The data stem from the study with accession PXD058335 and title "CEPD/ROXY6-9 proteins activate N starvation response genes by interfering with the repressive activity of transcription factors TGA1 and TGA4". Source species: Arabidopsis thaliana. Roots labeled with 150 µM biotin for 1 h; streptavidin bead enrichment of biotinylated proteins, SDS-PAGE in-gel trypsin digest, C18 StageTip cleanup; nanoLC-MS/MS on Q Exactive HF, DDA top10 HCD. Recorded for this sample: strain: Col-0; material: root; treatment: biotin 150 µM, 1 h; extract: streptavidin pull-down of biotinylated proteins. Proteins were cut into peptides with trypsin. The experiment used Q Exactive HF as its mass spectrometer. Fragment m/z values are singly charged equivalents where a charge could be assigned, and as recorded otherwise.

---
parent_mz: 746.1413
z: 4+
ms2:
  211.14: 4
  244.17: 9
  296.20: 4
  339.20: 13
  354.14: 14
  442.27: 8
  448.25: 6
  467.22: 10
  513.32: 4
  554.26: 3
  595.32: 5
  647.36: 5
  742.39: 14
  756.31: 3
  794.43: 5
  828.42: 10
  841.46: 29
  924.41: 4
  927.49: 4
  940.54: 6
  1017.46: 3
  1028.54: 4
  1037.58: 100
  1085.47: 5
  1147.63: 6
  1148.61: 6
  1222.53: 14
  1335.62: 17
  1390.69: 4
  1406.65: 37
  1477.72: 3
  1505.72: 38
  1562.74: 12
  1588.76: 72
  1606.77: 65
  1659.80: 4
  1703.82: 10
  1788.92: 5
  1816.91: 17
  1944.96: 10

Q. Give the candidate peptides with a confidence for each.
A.
1) SEHISSDTEVHLAVTPLQPVVFFGFPK 99%

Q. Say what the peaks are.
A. 211.14 [internal PL] | 244.17 [y2] | 296.20 [internal PVV] | 339.20 [internal PLQ] | 354.14 [b3] | 448.25 [y4] | 467.22 [b4] | 554.26 [b5] | 595.32 [y5] | 647.36 [internal PVVFFG] | 742.39 [y6] | 756.31 [b7] | 841.46 [y7] | 1037.58 [y9] | 1085.47 [b10] | 1148.61 [y10-NH3] | 1222.53 [b11] | 1335.62 [b12] | 1406.65 [b13] | 1477.72 [a14] | 1505.72 [b14] | 1588.76 [b15-H2O] | 1606.77 [b15] | 1703.82 [b16] | 1788.92 [a17] | 1816.91 [b17] | 1944.96 [b18]

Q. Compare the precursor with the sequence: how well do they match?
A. Theoretical m/z 746.1406; mass error +0.9 ppm.